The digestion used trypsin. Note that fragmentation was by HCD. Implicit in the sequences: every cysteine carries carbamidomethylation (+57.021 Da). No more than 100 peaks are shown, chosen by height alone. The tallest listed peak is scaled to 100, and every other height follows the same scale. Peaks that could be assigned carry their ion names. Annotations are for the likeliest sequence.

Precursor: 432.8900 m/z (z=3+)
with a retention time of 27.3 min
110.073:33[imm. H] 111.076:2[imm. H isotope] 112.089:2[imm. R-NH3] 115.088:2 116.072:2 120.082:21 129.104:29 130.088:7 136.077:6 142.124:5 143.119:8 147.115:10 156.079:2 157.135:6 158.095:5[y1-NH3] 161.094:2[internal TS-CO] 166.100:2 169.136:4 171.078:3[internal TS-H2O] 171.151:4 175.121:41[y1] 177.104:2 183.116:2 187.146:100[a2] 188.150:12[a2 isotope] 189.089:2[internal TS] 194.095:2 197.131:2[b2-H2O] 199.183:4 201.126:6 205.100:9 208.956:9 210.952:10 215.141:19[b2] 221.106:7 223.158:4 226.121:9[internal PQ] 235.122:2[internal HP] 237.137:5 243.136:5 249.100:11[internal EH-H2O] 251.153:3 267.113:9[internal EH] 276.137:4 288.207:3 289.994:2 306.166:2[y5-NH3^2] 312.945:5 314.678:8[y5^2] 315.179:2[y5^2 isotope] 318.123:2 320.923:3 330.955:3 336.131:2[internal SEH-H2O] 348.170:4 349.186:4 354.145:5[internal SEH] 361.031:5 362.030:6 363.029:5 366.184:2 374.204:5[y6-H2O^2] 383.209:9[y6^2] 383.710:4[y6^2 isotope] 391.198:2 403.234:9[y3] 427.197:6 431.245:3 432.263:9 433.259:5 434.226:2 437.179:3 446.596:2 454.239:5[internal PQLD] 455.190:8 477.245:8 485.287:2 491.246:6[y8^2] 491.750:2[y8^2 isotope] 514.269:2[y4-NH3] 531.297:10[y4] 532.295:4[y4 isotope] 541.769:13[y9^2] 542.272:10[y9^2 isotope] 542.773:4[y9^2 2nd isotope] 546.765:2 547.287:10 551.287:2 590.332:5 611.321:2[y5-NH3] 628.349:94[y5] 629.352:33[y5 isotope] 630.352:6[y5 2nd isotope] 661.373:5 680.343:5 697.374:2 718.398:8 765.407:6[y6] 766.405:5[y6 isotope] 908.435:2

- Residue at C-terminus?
  Arginine, symbol R.

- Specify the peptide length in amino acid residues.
  Number of residues: 11.

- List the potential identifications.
  TLTSEHPQLDR
ID confidence: 99%
Also possible: none in contention

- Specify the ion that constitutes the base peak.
  Peak m/z 187.146 -> a2: the first 2 residues (TL), charge 1+, minus CO.